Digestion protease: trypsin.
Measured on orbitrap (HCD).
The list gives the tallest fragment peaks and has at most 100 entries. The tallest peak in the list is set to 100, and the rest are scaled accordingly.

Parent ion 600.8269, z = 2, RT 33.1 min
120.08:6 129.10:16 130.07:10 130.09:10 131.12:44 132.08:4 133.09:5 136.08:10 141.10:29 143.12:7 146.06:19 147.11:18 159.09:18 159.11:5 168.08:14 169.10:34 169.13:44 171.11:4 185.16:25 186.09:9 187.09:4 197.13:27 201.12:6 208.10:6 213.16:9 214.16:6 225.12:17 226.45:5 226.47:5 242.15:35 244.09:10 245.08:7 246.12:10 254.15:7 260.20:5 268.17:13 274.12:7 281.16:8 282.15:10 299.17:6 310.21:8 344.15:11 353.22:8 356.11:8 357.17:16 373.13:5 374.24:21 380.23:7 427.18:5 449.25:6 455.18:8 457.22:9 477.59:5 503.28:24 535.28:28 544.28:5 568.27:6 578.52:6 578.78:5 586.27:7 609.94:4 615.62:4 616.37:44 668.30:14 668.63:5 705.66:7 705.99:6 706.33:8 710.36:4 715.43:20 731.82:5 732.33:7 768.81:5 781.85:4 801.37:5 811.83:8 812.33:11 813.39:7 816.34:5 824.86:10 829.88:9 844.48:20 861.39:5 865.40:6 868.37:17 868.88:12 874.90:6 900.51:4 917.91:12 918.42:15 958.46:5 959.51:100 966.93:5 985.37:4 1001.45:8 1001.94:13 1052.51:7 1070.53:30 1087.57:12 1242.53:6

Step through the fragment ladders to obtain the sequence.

The precursor at m/z 600.8269, charge 2+, has a neutral mass of 1199.639 Da.

y ladder, read from the C-terminal end, beginning with water plus a proton (19.018):
y1 147.11: +128.09 = K
y2 260.20: +113.09 = L/I
y3 374.24: +114.04 = N
y4 503.28: +129.04 = E
y5 616.37: +113.09 = L/I
y6 715.43: +99.06 = V
y7 844.48: +129.05 = E
y8 959.51: +115.03 = D
y9 1087.57: +128.06 = Q
Last y ion to whole peptide (MH+): 113.08 = L/I

Peptide: IQDEVLENLK | calculated mass: 1199.640 Da. Telling L from I takes more than these masses.

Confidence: 0.99
Peak identities:
147.11,y1
260.20,y2
374.24,y3
503.28,y4
616.37,y5
715.43,y6
844.48,y7
959.51,y8
1087.57,y9
544.28,y9^2
242.15,b2
129.10,y1-H2O
130.09,y1-NH3
1070.53,y9-NH3
535.28,y9-H2O^2
225.12,b2-NH3
568.27,b5-NH3
214.16,a2
344.15,DEV internal
373.13,QDE internal